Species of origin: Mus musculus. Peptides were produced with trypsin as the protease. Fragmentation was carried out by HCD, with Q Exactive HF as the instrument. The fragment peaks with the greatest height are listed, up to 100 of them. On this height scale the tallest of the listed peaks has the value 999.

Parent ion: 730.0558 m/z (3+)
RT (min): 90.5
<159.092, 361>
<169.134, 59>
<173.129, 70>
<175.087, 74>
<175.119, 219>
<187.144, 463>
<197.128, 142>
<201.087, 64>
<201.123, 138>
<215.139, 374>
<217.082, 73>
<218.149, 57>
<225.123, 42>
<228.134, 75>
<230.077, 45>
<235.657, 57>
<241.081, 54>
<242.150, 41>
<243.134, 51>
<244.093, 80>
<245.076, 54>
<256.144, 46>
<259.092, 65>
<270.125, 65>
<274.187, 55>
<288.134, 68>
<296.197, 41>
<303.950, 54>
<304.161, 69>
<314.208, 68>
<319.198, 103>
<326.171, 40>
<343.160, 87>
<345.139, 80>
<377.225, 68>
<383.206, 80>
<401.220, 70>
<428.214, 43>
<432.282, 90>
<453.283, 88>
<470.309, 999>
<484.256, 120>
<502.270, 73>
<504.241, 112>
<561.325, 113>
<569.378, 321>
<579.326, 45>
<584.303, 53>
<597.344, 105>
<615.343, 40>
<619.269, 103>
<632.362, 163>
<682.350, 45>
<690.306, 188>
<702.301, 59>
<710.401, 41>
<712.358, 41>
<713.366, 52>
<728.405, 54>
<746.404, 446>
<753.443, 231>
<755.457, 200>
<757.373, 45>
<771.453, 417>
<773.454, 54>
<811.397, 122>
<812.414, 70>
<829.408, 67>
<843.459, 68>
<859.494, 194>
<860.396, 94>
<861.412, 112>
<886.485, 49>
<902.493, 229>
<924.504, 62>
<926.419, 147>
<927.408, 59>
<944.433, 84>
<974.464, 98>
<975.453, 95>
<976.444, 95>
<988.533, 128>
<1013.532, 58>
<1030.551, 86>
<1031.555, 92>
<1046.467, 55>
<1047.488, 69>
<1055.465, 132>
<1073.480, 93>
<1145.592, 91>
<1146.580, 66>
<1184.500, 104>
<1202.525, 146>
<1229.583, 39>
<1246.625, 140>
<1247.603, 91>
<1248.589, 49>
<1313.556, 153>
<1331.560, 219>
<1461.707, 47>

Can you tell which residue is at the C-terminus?
That is arginine (R).

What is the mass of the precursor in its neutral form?
Take the m/z, subtract 1.00728, multiply what remains by 3, and you get 2187.146 Da.

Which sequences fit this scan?
TLWTILDVTDQM(+15.99)WVPVVR
Confidence: 0.98
Next best: none

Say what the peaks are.
175.119 is y(1) +R, 274.187 is y(2) +V, 470.309 is y(4) +PV, 235.657 is y(4)++, 569.378 is y(5) +V, 755.457 is y(6) +W, 902.493 is y(7) +M(+15.99), 1030.551 is y(8) +Q, 1246.625 is y(10) +TD, 215.139 is b(2) +TL, 401.220 is b(3) +W, 502.270 is b(4) +T, 843.459 is b(7) +ILD, 453.283 is y(4)-NH3, 1013.532 is y(8)-NH3, 197.128 is b(2)-H2O, 383.206 is b(3)-H2O, 484.256 is b(4)-H2O, 597.344 is b(5)-H2O, 187.144 is a(2), 296.197 is internal VPV, 345.139 is internal TDQ, 159.092 is Imm-W, 1031.555 is y(8) iso1
Probable co-eluting peptide: ELTERAEDEEEINAELTAK [z=3] - 218.149 is y(2), 243.134 is b(2), 319.198 is y(3), 432.282 is y(4), 561.325 is y(5), 632.362 is y(6), 746.404 is y(7), 829.408 is b(7), 859.494 is y(8), 944.433 is b(8), 988.533 is y(9), 1073.480 is b(9), 1202.525 is b(10), 1331.560 is b(11)